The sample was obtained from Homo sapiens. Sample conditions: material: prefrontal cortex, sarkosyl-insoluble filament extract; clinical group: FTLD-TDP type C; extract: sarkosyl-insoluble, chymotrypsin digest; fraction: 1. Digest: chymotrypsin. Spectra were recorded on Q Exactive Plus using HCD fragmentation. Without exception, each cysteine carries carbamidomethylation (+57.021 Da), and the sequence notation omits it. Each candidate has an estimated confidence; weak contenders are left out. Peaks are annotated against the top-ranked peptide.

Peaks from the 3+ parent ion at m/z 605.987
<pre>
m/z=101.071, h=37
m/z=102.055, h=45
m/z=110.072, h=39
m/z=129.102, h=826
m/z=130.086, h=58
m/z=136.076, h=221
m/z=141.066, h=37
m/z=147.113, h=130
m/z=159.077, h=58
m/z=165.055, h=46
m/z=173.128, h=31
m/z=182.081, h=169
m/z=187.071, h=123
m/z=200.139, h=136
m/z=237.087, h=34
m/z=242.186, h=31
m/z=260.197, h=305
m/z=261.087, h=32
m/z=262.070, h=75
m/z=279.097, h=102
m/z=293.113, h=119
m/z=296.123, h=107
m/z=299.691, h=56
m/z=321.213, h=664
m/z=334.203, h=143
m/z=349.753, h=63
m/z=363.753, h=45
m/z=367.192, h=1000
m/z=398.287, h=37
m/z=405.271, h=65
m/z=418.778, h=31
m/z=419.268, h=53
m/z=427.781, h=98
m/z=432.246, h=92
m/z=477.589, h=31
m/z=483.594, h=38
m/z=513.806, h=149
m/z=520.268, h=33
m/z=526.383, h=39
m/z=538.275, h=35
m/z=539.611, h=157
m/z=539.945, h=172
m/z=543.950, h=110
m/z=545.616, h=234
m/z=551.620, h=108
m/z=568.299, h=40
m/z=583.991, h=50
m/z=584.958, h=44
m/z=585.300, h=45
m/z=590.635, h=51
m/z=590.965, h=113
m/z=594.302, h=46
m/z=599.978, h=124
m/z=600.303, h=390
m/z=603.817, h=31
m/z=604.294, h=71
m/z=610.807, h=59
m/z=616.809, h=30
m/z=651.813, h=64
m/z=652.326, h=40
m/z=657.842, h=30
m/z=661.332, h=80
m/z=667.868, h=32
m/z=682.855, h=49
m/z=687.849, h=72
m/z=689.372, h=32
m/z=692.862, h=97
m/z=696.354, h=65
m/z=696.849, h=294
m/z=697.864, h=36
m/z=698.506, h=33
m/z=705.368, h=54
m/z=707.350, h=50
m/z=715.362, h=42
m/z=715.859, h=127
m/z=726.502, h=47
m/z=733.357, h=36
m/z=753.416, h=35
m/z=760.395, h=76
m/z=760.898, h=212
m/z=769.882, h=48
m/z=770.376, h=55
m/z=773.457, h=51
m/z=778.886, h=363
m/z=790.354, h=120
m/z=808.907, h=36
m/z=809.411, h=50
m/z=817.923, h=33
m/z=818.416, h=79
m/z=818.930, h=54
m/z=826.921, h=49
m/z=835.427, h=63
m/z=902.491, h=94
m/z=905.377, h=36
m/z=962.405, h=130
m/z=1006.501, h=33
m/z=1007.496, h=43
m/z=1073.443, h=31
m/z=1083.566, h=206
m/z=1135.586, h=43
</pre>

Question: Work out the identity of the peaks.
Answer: 147.113 = y1, 260.197 = y2, 432.246 = y4, 604.294 = y6, 790.354 = y8, 905.377 = y9, 962.405 = y10, 398.287 = b3, 526.383 = b4, 726.502 = b6, 363.753 = b6++, 427.781 = b7++, 513.806 = b9++, 692.862 = b13++, 778.886 = b15++, 835.427 = b16++, 129.102 = y1-H2O, 130.086 = y1-NH3, 242.186 = y2-H2O, 1073.443 = y11-NH3, 418.778 = b7-H2O++, 419.268 = b7-NH3++, 769.882 = b15-H2O++, 770.376 = b15-NH3++, 826.921 = b16-NH3++, 698.506 = a6, 101.071 = immonium Q, 102.055 = immonium E

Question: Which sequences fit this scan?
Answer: RIKKSIQGDGEGDGDLK, 0.99

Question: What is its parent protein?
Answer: Beta-soluble NSF attachment protein (NAPB, Q9H115), residues 282 to 298.